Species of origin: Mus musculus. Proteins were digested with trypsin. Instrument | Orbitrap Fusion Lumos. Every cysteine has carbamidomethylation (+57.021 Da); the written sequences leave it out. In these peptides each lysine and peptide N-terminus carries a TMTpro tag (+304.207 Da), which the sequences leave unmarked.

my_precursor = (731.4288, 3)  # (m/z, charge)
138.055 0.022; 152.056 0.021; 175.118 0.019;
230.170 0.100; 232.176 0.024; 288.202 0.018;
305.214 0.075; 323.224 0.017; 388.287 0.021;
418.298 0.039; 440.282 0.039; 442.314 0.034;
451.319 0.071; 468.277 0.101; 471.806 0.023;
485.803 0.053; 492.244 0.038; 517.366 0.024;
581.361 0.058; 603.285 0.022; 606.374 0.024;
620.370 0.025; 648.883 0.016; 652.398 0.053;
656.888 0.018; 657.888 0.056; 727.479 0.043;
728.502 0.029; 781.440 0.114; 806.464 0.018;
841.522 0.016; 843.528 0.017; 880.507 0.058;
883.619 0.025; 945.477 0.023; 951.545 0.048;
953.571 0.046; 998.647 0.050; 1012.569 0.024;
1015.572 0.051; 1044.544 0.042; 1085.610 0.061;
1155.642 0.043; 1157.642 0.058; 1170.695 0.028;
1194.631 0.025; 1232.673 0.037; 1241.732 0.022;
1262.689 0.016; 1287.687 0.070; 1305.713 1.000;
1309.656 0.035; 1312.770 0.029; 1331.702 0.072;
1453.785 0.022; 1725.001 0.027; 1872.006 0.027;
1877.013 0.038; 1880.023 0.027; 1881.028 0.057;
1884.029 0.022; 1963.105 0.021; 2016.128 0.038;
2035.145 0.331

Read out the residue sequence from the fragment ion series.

Precursor record: m/z 731.4288 | charge 3+ | neutral mass 2191.265 Da.

Starting from water plus a proton (19.018), the y series reads from the C-terminus:
y1 451.319: +432.301 = K(+304.21)
y2 883.619: +432.300 = K(+304.21)
y3 998.647: +115.028 = D
y5 1170.695: +172.048 = a gap consistent with D + G
y6 1241.732: +71.037 = A
y7 1312.770: +71.038 = A
y ion 1725.001: +412.231 = an unread stretch
Gap from the last y ion to MH+: 467.27 = Y with the terminal +304.21

b series from the N-terminal end, starting value H+ (1.007):
b1 468.277: +467.270 = Y with the terminal +304.21
b2 581.361: +113.084 = L/I
b3 652.398: +71.037 = A
b4 781.440: +129.042 = E
b5 880.507: +99.067 = V
b6 951.545: +71.038 = A
b ion 1194.631: +243.086 = a gap consistent with D + Q, or E + N, or G + W
b ion 1309.656: +115.025 = D
Gap between the last b ion and the whole peptide (MH+, less water): 864.61 = perhaps K(+304.21) + K(+304.21)

That gives YLAEVAA(172.048 Da)DKK; these steps do not settle the rest. Each L may be isoleucine.

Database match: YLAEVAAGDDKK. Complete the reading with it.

172.048 Da is GD, whose residues add up to 172.048.
The peptide's calculated mass is 2191.267 Da.

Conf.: 99%
Annotation:
305.214	cleaved tag
440.282	a1
442.314	y2^2
451.319	y1
468.277	b1
581.361	b2
652.398	b3
656.888	y7^2
781.440	b4
806.464	y10^2
880.507	b5
883.619	y2
951.545	b6
998.647	y3
1170.695	y5
1194.631	b9
1241.732	y6
1309.656	b10
1312.770	y7
1725.001	y11